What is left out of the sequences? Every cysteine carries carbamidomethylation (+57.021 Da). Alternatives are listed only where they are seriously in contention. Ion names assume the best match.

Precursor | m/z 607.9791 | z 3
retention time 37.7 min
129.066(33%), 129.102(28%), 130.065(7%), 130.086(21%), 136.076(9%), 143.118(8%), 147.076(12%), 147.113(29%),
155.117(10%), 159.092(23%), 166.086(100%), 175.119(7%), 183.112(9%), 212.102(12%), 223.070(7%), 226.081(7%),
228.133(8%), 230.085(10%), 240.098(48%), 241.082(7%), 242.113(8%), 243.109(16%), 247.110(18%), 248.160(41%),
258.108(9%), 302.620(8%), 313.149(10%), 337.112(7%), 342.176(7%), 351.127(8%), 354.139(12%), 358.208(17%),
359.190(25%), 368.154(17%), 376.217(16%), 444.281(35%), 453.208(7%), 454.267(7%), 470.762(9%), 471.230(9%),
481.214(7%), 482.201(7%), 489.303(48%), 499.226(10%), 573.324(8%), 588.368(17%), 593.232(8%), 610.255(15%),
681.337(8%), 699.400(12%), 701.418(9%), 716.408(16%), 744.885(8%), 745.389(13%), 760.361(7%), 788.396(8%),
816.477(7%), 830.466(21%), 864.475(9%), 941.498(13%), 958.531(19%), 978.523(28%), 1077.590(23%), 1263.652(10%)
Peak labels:
  147.113 y1
  444.281 y4
  573.324 y5
  701.418 y6
  864.475 y7
  978.523 y8
  1077.590 y9
  1263.652 y10
  744.885 y13++
  247.110 b2
  129.102 y1-H2O
  130.086 y1-NH3
  183.112 b2-CH4SO
  681.337 b7-CH4SO
  242.113 int SGP
  313.149 int SGPA
  471.230 int AWVN
  136.076 immonium Y
  159.092 immonium W
  745.389 y13++ iso1
Potential peptides: {"VM[Oxidation]SGPAWVNYKEPTVK": "99%"}
Calculated monoisotopic mass: 1820.9131 Da | Intensity explained: 31% | Backbone bonds with an ion: 10 of 15 | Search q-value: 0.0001 | Protein's organism: Aspergillus brasiliensis | Precursor neutral mass: 1820.915 Da | Order not shown by the fragments: V1-M2, G4-A6, P13-V15

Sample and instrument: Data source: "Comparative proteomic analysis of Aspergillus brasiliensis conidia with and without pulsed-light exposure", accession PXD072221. The material is from Aspergillus brasiliensis CBS 101740. Sample conditions: strain: CBS 101740; material: conidia; treatment: untreated control; dose: 0 J/cm2. The sample was digested using trypsin. MS instrument: Q Exactive HF.